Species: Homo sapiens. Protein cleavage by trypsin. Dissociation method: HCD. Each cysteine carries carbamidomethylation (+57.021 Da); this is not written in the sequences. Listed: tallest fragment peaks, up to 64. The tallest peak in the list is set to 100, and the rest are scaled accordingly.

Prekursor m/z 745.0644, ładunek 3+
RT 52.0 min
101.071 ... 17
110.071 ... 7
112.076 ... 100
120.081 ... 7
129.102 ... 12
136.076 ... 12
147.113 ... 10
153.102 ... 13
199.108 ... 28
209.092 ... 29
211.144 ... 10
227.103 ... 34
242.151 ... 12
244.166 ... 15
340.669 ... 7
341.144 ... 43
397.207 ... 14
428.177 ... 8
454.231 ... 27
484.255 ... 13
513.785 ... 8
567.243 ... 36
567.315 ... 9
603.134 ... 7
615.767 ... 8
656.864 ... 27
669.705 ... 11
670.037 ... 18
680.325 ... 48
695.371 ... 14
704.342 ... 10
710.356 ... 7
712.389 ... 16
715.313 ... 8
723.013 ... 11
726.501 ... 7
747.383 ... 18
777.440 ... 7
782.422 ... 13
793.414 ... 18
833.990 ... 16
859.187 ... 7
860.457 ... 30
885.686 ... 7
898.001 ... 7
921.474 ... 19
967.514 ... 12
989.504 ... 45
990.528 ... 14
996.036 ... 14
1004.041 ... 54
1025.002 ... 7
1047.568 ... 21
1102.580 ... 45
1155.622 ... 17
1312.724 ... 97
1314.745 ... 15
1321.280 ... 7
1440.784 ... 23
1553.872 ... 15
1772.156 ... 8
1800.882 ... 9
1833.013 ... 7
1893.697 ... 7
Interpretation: [+42.0106]-PSPDQIIQPLLELDQNRSK - near certain, 99%
Formula: C97H161N27O33
Precursor mass error: -1.6 ppm
Intensity explained: 76%
Backbone bonds with an ion: 12 of 18
Observed mass: 2232.171 Da
Peak identities: 101.071 (Imm-Q), 112.076 (a1), 129.102 (y1-H2O), 147.113 (y1), 199.108 (a2), 209.092 (b2-H2O), 211.144 (PL internal), 227.103 (b2), 242.151 (QI internal), 341.144 (PDQ internal), 428.177 (SPDQ internal), 454.231 (PDQI internal), 567.243 (b5), 567.315 (PDQII internal), 656.864 (y11²⁺), 669.705 (y17³⁺), 670.037 (y17³⁺ iso1), 680.325 (b6), 695.371 (PDQIIQ internal), 712.389 (y12-NH3²⁺), 747.383 (y6), 777.440 (y13²⁺), 793.414 (b7), 833.990 (y14²⁺), 860.457 (y7), 898.001 (y15²⁺), 921.474 (b8), 989.504 (y8), 1004.041 (y17²⁺), 1047.568 (y18²⁺), 1102.580 (y9), 1312.724 (y11), 1440.784 (y12), 1553.872 (y13)